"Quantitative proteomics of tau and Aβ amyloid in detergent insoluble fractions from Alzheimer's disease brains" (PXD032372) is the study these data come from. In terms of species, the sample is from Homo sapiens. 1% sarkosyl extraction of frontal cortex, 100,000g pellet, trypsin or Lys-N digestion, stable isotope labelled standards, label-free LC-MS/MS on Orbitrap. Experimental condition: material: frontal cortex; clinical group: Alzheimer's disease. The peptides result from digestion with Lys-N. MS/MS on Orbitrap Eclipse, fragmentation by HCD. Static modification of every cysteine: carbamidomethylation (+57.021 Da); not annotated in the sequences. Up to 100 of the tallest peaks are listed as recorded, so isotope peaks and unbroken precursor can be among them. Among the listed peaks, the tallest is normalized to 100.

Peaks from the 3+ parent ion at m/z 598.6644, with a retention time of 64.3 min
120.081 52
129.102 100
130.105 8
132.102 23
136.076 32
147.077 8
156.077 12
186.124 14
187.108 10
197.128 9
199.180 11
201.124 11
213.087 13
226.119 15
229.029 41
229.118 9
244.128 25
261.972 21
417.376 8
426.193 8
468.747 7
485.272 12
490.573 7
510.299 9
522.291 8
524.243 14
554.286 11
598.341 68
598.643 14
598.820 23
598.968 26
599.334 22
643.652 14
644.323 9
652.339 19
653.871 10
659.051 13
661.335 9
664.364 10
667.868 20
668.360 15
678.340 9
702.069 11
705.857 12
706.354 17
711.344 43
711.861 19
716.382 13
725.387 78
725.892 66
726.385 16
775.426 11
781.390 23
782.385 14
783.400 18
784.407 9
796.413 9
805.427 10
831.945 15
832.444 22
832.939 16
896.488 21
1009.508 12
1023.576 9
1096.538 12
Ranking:
1) KGPQVSGELKGPGVDVNL - probable, 90%
Mods: none
Elemental formula: C78H132N22O26
Calculated mass: 1792.9683 Da
Bond coverage: 7 of 17
Taxon: Homo sapiens
Precursor neutral mass: 1792.971 Da
Residues whose order the peaks leave open: K1-G2, P3-V5, S6-E8, K10-V14, V16-N17
Peaks accounted for: y1 132.102; b2 186.124; int. VSG-H2O 226.119; y2-NH3 229.118; int. VSG 244.128; b5 510.299; b14^2+ 667.868; b15-H2O^2+ 716.382; b15^2+ 725.387; b15^2+ isotope 725.892; b8 783.400; b8 isotope 784.407; y16-NH3^2+ 796.413; b17^2+ 831.945; b17^2+ isotope 832.444; b17^2+ 2nd isotope 832.939; b9 896.488